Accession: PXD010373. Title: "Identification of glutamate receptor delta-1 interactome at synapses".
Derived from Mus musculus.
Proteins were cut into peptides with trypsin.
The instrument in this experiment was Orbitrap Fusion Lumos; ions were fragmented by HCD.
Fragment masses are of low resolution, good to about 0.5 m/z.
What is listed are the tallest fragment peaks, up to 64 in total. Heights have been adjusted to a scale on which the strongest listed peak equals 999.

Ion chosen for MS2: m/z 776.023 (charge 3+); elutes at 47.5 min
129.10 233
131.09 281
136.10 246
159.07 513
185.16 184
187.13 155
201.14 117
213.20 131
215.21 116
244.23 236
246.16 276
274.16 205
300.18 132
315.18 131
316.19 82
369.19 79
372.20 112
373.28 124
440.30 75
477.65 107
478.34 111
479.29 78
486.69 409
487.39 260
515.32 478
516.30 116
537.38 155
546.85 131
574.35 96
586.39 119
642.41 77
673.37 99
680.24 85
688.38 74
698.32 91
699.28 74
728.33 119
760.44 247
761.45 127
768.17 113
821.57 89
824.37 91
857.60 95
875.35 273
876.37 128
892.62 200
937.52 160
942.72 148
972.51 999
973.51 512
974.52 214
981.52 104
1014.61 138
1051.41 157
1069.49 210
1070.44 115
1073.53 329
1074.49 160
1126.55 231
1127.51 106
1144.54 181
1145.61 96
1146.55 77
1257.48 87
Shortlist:
- SASSYSDIEEIATPDSSAPSSPK (firm)
Calculated monoisotopic mass: 2325.0496 Da
Explained intensity: 64%
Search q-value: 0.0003
From protein: Neuron navigator 1 (Nav1, Q8CH77)
Position in protein: 1231-1253
Organism: Mus musculus
Measured neutral mass: 2325.047 Da
Stretches of unproven order: S1-A2, S4-D7, I8-E10, P19-S21, P22-K23
Peak annotations:
- y10, 972.51
- b2, 159.07
- y10 13C, 973.51
- y5, 515.32
- y10 2+, 486.69
- y11, 1073.53
- a2, 131.09
- b3, 246.16
- y9, 875.35
- y8, 760.44
- imm Y, 136.10
- y2, 244.23
- y1-H2O, 129.10
- y12-H2O, 1126.55
- b10, 1069.49
- y12, 1144.54
- y11 13C, 1074.49
- b10-H2O, 1051.41
- y11 2+, 537.38
- b4-H2O, 315.18
- y9 13C, 876.37
- y8 13C, 761.45
- y6, 586.39
- y5 13C, 516.30
- b10 13C, 1070.44
- y12-H2O 13C, 1127.51
- y7, 673.37
- y12 13C, 1145.61
- b7, 698.32
- b7-H2O, 680.24